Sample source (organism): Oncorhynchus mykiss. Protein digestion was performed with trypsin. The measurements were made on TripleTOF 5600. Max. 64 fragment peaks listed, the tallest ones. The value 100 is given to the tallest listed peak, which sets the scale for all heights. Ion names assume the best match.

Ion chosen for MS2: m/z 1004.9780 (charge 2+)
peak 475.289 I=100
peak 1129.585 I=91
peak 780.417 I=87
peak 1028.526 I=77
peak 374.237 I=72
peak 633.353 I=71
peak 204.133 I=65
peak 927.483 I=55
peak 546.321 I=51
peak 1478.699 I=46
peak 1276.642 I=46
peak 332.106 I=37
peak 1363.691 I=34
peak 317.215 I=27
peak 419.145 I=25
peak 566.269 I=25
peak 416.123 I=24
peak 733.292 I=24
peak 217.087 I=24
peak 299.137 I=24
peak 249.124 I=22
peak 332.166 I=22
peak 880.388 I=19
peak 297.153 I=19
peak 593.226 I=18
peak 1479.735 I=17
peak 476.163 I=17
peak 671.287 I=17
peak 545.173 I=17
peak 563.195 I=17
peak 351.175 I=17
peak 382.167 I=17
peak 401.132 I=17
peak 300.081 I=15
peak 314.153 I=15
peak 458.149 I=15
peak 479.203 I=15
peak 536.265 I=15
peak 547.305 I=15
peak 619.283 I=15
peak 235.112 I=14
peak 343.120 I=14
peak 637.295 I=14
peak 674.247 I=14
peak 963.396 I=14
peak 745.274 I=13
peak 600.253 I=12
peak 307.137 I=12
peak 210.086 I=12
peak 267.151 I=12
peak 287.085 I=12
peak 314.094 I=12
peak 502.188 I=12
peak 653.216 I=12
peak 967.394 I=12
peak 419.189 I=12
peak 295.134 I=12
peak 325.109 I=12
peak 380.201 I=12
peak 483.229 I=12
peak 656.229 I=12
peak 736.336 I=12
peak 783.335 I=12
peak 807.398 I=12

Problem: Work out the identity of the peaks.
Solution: 204.133: y2 +GK, 317.215: y3 +I, 374.237: y4 +G, 475.289: y5 +T, 546.321: y6 +A, 633.353: y7 +S, 780.417: y8 +F, 927.483: y9 +F, 1028.526: y10 +T, 1129.585: y11 +T, 1276.642: y12 +F, 1363.691: y13 +S, 1478.699: y14 +D, 733.292: b8, 297.153: b4-H2O, 963.396: b10-H2O, 314.094: int(TDD-H2O), 332.106: int(TDD)

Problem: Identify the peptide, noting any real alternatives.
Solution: AVGSTDDSFTTFFSATGIGK - 99%